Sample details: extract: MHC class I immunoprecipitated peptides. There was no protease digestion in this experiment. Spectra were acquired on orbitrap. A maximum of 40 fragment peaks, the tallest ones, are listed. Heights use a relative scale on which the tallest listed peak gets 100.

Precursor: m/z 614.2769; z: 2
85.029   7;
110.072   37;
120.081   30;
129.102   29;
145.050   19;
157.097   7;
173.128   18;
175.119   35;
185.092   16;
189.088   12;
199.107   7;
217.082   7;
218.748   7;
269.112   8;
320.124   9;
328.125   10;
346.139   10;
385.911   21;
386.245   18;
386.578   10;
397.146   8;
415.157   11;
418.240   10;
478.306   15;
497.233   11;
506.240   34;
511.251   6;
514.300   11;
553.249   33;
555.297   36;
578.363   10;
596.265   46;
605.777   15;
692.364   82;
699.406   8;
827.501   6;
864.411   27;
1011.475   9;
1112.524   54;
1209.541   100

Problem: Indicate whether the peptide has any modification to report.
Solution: None to report.

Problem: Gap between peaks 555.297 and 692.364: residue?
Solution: The two peaks differ by 137.067; this matches histidine (H), residue mass 137.059.

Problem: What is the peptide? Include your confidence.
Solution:
#1 DTFGDHHKDR: 99%

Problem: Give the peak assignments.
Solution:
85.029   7 n/a;
110.072   37 H immonium;
120.081   30 F immonium;
129.102   29 n/a;
145.050   19 n/a;
157.097   7 n/a;
173.128   18 n/a;
175.119   35 y1;
185.092   16 n/a;
189.088   12 a2;
199.107   7 n/a;
217.082   7 b2;
218.748   7 n/a;
269.112   8 n/a;
320.124   9 int(FGD);
328.125   10 b6-H2O++;
346.139   10 b3-H2O;
385.911   21 n/a;
386.245   18 n/a;
386.578   10 n/a;
397.146   8 n/a;
415.157   11 n/a;
418.240   10 y3;
478.306   15 n/a;
497.233   11 y8-H2O++;
506.240   34 y8++;
511.251   6 n/a;
514.300   11 n/a;
553.249   33 n/a;
555.297   36 y4;
578.363   10 n/a;
596.265   46 n/a;
605.777   15 n/a;
692.364   82 y5;
699.406   8 n/a;
827.501   6 n/a;
864.411   27 y7;
1011.475   9 y8;
1112.524   54 y9;
1209.541   100 n/a

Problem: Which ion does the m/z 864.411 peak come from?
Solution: Identity of m/z 864.411: y7 - the last 7 residues (GDHHKDR), charge 1+.

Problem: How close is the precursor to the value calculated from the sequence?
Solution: Against the calculated m/z of 614.2787, the error is -2.9 ppm.

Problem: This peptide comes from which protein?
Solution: Rho-related BTB domain-containing protein 1 (RHOBTB1, O94844), residues 84 to 93; the same sequence is also encoded elsewhere (other genes: 1).